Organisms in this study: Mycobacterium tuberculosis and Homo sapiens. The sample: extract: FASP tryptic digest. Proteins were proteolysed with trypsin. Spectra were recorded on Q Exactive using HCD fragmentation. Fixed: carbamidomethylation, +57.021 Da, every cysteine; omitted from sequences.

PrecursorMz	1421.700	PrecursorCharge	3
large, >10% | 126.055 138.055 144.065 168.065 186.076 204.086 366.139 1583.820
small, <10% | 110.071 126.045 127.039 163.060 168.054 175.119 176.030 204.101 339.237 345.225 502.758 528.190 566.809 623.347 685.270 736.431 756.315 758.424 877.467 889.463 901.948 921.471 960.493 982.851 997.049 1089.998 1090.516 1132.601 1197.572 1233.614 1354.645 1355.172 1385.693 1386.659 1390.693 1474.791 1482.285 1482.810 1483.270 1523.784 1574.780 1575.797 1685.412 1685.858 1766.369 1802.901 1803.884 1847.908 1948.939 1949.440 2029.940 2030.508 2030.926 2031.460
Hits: {"LSLHRPALEDLLLGSEAN(HexNAc4Hex3)LTCTLTGLR with an M+1 precursor": "90%"}
Molecular formula: C178H301N41O76S
Explained intensity: 69%
Cleavages seen: 6 of 26
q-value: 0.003
Residues whose order the peaks leave open: L1-D10, G14-L19, T20-T24, G25-L26
Annotated peaks:
mz,ion
110.071,immonium H
138.055,oxonium HexNAc fragment
144.065,oxonium HexNAc fragment
168.065,oxonium HexNAc-2H2O
175.119,y1
186.076,oxonium HexNAc-H2O
204.086,oxonium HexNAc
345.225,y3
366.139,oxonium HexHexNAc
528.190,oxonium Hex2HexNAc
566.809,b10^2
623.347,b11^2
736.431,b13^2
758.424,b7-NH3
921.471,y8
1132.601,b10
1482.285,Y0^2
1583.820,Y1^2
1685.412,Y2^2